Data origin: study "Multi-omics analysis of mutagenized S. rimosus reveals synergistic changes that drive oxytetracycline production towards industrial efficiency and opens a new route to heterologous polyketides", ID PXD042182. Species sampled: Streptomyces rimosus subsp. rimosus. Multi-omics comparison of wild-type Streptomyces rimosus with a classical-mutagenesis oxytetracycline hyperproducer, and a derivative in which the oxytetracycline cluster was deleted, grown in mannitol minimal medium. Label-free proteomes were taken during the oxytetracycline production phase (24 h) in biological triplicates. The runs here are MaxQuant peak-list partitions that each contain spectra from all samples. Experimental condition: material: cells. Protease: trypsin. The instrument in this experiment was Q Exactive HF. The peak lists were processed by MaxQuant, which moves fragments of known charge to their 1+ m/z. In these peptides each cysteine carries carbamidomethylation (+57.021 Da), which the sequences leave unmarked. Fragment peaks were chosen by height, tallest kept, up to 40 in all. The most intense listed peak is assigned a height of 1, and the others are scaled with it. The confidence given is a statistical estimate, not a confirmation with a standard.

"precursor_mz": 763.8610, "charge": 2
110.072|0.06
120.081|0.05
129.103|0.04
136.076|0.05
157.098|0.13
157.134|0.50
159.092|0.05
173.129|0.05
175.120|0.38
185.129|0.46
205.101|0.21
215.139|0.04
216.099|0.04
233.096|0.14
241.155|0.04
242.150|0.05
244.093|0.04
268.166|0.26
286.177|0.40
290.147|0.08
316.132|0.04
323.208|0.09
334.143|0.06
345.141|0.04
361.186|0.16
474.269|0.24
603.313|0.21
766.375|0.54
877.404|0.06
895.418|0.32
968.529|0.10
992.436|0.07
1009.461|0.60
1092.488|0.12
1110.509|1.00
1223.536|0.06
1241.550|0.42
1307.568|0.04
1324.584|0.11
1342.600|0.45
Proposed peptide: ALTMTNEYELADR
How sure: 99%
Next best: n/a
Modified residues: none | Error: -0.5 ppm | Matched intensity: 90% | Bonds covered: 11 of 12 | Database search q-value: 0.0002 | Precursor neutral mass: 1525.707 Da
Annotated peaks:
110.072|0.06 n/a
120.081|0.05 n/a
129.103|0.04 n/a
136.076|0.05 imm Y
157.098|0.13 n/a
157.134|0.50 a2
159.092|0.05 n/a
173.129|0.05 n/a
175.120|0.38 y1
185.129|0.46 b2
205.101|0.21 internal TM-CO
215.139|0.04 internal LT
216.099|0.04 internal TN
233.096|0.14 internal TM
241.155|0.04 n/a
242.150|0.05 n/a
244.093|0.04 internal NE
268.166|0.26 b3-H2O
286.177|0.40 b3
290.147|0.08 y2
316.132|0.04 internal TMT-H2O
323.208|0.09 n/a
334.143|0.06 internal TMT
345.141|0.04 internal TNE
361.186|0.16 y3
474.269|0.24 y4
603.313|0.21 y5
766.375|0.54 y6
877.404|0.06 y7-H2O
895.418|0.32 y7
968.529|0.10 n/a
992.436|0.07 y8-NH3
1009.461|0.60 y8
1092.488|0.12 n/a
1110.509|1.00 y9
1223.536|0.06 y10-H2O
1241.550|0.42 y10
1307.568|0.04 n/a
1324.584|0.11 y11-H2O
1342.600|0.45 y11